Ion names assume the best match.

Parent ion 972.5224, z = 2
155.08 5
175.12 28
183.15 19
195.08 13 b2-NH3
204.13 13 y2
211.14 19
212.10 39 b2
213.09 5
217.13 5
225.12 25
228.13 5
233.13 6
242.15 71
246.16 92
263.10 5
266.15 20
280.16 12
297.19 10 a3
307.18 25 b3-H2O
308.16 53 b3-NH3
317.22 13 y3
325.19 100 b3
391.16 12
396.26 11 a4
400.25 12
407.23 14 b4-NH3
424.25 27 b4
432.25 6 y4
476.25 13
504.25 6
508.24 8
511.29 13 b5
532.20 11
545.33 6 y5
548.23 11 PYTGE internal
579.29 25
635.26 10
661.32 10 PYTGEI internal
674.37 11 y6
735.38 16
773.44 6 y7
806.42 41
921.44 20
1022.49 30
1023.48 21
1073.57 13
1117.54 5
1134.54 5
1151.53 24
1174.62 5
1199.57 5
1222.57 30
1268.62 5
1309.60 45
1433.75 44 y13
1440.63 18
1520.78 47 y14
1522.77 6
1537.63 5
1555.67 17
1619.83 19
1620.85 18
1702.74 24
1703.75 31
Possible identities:
1. NPIVSPYTGEIVELDLGK - confident
Modifications: none; Molecular formula: C88H142N20O29; Theoretical neutral mass: 1943.0252 Da; Error: +2.6 ppm; Backbone bonds with an ion: 10 of 17; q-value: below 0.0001; Source protein: TIGR02300 family protein (SPO3623, Q5LME0); Residues: 25-42; Organism: Ruegeria pomeroyi; Order not shown by the fragments: N1-P2, P6-I11, G17-K18
Likely co-fragmented peptide: LQFDMSAETDAGVAFDAR [z=2] - y1 = 175.12; b2 = 242.15; y2 = 246.16; b4 = 504.25; y5 = 579.29; y7 = 735.38; y8 = 806.42; y9 = 921.44; y10 = 1022.49; y11 = 1151.53; y12 = 1222.57; y13 = 1309.60; y14 = 1440.63; y15 = 1555.67; y16 = 1702.74

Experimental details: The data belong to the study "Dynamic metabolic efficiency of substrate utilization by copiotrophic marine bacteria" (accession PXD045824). Species listed for the study: Alteromonas macleodii and Ruegeria pomeroyi DSS-3. Conditions of this sample: strain: DSS-3; material: cells; medium: acetate. Cleaved with trypsin. MS/MS acquired on Orbitrap Fusion.